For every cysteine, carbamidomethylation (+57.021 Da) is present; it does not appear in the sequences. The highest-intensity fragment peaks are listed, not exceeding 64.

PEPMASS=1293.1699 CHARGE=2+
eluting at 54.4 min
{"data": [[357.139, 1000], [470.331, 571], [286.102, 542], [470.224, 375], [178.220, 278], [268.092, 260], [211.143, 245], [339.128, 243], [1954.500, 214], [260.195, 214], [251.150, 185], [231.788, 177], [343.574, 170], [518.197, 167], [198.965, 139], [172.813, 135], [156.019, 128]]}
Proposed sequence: [Acetyl]-NEAIFLSEQPFNLNDEIVPLIK
Posterior probability: 40%
Measured neutral mass: 2584.325 Da
Peak annotations: 260.195 (y_2); 470.331 (y_4); 286.102 (b_2); 357.139 (b_3); 470.224 (b_4); 268.092 (b_2-H2O); 339.128 (b_3-H2O); 211.143 (internal PL)

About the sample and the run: Species of origin: Flavobacterium johnsoniae UW101. Experimental condition: strain: UW101; material: soluble fraction; extract: SDS-PAGE gel bands, trypsin digest. Cleaved with trypsin. Instrument = Orbitrap Fusion Lumos.